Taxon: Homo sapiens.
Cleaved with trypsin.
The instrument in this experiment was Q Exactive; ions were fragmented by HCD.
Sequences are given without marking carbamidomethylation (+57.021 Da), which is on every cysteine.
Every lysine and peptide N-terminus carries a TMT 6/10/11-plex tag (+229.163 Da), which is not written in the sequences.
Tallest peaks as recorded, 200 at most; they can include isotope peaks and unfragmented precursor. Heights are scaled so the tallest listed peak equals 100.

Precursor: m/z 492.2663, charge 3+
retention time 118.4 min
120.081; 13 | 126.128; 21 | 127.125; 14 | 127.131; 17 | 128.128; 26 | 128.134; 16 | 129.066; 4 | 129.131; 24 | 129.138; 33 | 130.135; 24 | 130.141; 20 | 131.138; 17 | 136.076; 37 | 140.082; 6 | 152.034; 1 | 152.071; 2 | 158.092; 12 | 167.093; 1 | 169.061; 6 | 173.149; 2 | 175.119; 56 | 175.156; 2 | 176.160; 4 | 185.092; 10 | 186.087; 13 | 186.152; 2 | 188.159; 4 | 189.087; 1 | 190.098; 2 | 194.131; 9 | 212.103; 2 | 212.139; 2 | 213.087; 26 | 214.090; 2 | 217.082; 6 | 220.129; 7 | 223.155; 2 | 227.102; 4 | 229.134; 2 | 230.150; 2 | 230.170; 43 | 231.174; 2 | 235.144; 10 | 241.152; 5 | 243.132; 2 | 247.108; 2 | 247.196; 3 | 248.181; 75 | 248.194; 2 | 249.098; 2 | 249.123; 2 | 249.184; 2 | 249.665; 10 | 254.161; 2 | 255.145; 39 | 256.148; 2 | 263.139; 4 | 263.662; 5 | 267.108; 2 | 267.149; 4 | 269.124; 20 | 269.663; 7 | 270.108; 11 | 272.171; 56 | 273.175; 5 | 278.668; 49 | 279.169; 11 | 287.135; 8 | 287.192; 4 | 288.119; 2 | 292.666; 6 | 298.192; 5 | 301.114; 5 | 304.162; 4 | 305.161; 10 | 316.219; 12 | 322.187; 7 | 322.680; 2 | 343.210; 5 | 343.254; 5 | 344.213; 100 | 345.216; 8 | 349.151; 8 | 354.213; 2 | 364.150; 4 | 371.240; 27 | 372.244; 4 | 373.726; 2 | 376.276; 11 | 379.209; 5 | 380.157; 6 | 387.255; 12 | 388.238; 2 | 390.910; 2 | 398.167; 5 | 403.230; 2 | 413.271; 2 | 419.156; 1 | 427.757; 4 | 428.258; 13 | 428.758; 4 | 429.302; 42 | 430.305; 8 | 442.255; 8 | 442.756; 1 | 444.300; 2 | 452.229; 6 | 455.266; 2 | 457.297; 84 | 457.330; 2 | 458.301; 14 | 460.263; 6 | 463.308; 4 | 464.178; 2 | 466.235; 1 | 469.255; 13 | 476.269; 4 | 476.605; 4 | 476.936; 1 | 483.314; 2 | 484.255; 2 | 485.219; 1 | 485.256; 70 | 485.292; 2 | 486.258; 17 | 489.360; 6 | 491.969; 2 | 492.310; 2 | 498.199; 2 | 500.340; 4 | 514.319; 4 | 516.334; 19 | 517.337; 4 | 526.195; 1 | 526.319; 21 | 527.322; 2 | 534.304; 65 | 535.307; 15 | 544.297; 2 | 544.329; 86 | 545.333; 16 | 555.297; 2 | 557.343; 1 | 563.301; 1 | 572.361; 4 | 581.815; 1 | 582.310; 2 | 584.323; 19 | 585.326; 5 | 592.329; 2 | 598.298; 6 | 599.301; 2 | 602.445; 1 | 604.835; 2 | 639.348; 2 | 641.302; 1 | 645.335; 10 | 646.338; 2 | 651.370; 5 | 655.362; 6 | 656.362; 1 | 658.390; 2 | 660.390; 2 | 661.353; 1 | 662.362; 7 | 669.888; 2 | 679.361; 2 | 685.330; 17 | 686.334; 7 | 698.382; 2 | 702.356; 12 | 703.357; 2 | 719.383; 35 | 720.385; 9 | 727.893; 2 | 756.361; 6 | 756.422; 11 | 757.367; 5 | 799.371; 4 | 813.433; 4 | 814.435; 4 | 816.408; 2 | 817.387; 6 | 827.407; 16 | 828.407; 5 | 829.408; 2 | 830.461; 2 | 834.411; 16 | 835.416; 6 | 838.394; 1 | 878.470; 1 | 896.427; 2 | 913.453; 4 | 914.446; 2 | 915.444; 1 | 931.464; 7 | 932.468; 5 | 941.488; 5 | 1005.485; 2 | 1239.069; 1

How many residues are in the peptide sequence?
Residues: 11.

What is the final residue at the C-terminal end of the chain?
The residue is arginine (R).

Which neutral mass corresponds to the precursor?
1473.777 Da, the result of (m/z minus 1.00728) times 3.

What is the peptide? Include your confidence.
NLSPDGQYVPR
How sure: confident, 99%

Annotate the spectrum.
- y1 +R, 175.119
- y2 +P, 272.171
- y3 +V, 371.240
- y4 +Y, 534.304
- y5 +Q, 662.362
- y6 +G, 719.383
- y7 +D, 834.411
- y8 +P, 931.464
- y8^2, 466.235
- b1 +N, 344.213
- b2 +L, 457.297
- b3 +S, 544.329
- b6 +PDG, 813.433
- b7 +Q, 941.488
- y1-17, 158.092
- y2-18, 254.161
- y2-17, 255.145
- y3-17, 354.213
- y5-17, 645.335
- y6-17, 702.356
- y7-18, 816.408
- y7-17, 817.387
- y8-18, 913.453
- b3-18, 526.319
- a1, 316.219
- a2, 429.302
- a3, 516.334
- int. SP, 185.092
- int. GQ, 186.087
- int. PD, 213.087
- int. YV-28, 235.144
- int. YV, 263.139
- int. PDG, 270.108
- int. DGQ, 301.114
- int. GQY, 349.151
- int. PDGQ, 398.167
- int. DGQY, 464.178
- imm Y, 136.076
- whole tag, 230.170
- tag reporter, 126.128
- tag reporter, 127.125
- tag reporter, 127.131
- tag reporter, 128.128
- tag reporter, 128.134
- tag reporter, 129.131
- tag reporter, 129.138
- tag reporter, 130.135
- tag reporter, 130.141
- tag reporter, 131.138
- int. PD iso1, 214.090
- whole tag iso1, 231.174
- y2-17 iso1, 256.148
- y2 iso1, 273.175
- b1 iso1, 345.216
- y3 iso1, 372.244
- a2 iso1, 430.305
- b2 iso1, 458.301
- a3 iso1, 517.337
- b3-18 iso1, 527.322
- y4 iso1, 535.307
- b3 iso1, 545.333
- y5-17 iso1, 646.338
- y6-17 iso1, 703.357
- y6 iso1, 720.385
- b6 iso1, 814.435
- y7 iso1, 835.416
- y8 iso1, 932.468